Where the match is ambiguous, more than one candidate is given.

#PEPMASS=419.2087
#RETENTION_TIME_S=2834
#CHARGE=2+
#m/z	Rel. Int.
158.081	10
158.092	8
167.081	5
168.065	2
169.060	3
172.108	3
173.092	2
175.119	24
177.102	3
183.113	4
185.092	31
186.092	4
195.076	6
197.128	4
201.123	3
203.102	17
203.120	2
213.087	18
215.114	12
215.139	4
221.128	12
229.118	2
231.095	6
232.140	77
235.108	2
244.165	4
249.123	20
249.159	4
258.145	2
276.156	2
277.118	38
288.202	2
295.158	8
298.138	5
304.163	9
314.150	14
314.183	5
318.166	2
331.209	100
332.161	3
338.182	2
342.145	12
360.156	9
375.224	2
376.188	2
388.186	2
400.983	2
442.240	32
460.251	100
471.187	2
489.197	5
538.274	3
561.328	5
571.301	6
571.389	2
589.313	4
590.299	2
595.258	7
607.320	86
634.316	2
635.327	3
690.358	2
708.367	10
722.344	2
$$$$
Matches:
#1 ETFEVGR | near certain
PTMs: none
Formula: C36H56N10O13
Calculated mass: 836.4028 Da
Intensity explained: 78%
Bond coverage: 6 of 6
Source protein: Glutamine synthetase (glnA, O66514)
Position in protein: 45-51
Organism: Aquifex aeolicus
Order not fixed by the main ion series: none
Annotated peaks: y1 +R = 175.12 | y2 +G = 232.14 | y3 +V = 331.21 | y4 +E = 460.25 | y5 +F = 607.32 | y5^2 = 304.16 | y6 +T = 708.37 | b2 +ET = 231.10 | y1-NH3 = 158.09 | y2-NH3 = 215.11 | y3-NH3 = 314.18 | y4-H2O = 442.24 | y5-H2O = 589.31 | y5-NH3 = 590.30 | y5-H2O^2 = 295.16 | y6-H2O = 690.36 | b2-H2O = 213.09 | b3-H2O = 360.16 | b4-H2O = 489.20 | a2 = 203.10 | int EV-CO = 201.12 | int TF-CO = 221.13 | int EV = 229.12 | int TF = 249.12 | int FE = 277.12 | int FEV = 376.19

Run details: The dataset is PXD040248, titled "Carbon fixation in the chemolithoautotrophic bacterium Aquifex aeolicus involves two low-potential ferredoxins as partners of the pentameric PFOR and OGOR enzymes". Species sampled: Aquifex aeolicus. Recorded for this sample: strain: VF5; material: cells; medium: SME mineral medium with thiosulfate under H2/CO2; time: late exponential phase; extract: total protein extract (5% SDS), S-Trap digestion. Proteins were cut into peptides with trypsin. MS instrument: Q Exactive | fragmentation: HCD.